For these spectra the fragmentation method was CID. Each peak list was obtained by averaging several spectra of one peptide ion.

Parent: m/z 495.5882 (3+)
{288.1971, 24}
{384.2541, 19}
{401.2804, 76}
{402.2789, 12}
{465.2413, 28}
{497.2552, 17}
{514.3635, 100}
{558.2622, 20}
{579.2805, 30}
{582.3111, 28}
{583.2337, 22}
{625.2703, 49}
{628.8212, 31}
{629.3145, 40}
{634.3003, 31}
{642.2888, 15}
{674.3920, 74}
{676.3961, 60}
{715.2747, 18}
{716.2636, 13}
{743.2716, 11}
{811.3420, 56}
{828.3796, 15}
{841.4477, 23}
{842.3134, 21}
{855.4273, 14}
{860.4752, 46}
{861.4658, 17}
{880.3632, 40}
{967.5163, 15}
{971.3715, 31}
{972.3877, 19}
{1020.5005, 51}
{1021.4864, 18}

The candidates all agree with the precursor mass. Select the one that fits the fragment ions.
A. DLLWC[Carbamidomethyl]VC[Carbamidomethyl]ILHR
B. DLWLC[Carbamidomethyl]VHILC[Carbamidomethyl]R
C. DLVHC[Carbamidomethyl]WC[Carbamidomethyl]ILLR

C. How many b and y ions does each candidate match? 1 for A, 1 for B and 12 for C.

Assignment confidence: 0.99
Explained peaks: 288.1971 [y(2)] | 384.2541 [y(3)-NH3] | 401.2804 [y(3)] | 402.2789 [y(3) iso1] | 465.2413 [b(4)] | 514.3635 [y(4)] | 579.2805 [y(8) 2+] | 583.2337 [internal VHC[Carbamidomethyl]W] | 625.2703 [b(5)] | 628.8212 [y(9) 2+] | 629.3145 [y(9) 2+ iso1] | 674.3920 [y(5)] | 811.3420 [b(6)] | 860.4752 [y(6)] | 861.4658 [y(6) iso1] | 971.3715 [b(7)] | 972.3877 [b(7) iso1] | 1020.5005 [y(7)]